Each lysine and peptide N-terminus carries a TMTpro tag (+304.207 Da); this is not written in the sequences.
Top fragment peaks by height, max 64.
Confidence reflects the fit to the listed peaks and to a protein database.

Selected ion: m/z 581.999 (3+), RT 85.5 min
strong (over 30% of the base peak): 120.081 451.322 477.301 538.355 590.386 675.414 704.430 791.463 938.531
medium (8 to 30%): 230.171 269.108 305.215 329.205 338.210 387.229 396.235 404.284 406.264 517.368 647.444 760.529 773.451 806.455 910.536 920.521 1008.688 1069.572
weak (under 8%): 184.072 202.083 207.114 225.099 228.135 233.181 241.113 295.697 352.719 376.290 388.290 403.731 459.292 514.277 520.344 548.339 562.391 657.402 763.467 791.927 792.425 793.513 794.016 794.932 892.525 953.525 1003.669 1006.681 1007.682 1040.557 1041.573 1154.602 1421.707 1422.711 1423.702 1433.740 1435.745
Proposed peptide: TALNSFMHSK (99%)
Mods: only the fixed ones
Theoretical neutral mass: 1742.9635 Da
Intensity explained: 77%
Bonds covered: 9 of 9
Protein's organism: Mus musculus
Residues the ladder does not order: none
Peak assignments: 538.355 y2, 120.081 imm. F, 791.463 b5, 675.414 y3, 590.386 b3, 704.430 b4, 477.301 b2, 451.322 y1, 938.531 b6, 338.210 y3++, 773.451 b5-H2O, 1069.572 b7, 910.536 a6, 806.455 y4, 329.205 y3-H2O++, 406.264 b1, 920.521 b6-H2O, 305.215 tag ion, 269.108 internal MH, 657.402 y3-H2O, 763.467 a5, 241.113 internal MH-CO, 562.391 a3, 520.344 y2-H2O, 225.099 internal HS, 184.072 internal NS-H2O, 228.135 internal LN, 1041.573 a7, 459.292 b2-H2O, 202.083 internal NS, 1040.557 y6, 1154.602 y7, 953.525 y5, 403.731 y4++

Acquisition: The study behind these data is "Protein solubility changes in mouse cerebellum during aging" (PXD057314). Sample organism: Mus musculus. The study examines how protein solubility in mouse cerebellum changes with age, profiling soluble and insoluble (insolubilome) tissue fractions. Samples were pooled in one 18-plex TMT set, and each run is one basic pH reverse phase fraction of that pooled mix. Sample conditions: run type: fraction series; material: cerebellum; fraction: 30. Proteins were digested with trypsin. Spectra were acquired by HCD fragmentation; the instrument was Orbitrap Exploris 480.